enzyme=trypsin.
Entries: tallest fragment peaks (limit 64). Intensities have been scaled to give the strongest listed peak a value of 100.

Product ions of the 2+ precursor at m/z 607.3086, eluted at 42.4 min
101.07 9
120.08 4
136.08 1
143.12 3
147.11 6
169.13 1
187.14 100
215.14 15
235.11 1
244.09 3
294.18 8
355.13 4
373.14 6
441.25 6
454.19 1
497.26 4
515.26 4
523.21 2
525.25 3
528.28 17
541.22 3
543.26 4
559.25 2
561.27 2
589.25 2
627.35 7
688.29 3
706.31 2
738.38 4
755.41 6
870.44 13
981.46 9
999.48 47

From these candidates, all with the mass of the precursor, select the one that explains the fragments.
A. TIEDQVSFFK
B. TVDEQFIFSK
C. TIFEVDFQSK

TIEDQVSFFK, listed as A. Matching b and y ions: 9 for A, 1 for B and 3 for C.

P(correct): 0.99
Matched peaks: {"101.07": "imm Q", "120.08": "imm F", "147.11": "y1+", "187.14": "a2+", "215.14": "b2+", "235.11": "internal SF", "244.09": "internal DQ", "294.18": "y2+", "355.13": "internal EDQ-H2O", "373.14": "internal EDQ", "441.25": "y3+", "528.28": "y4+", "627.35": "y5+", "738.38": "y6-NH3+", "755.41": "y6+", "870.44": "y7+", "981.46": "y8-H2O+", "999.48": "y8+"}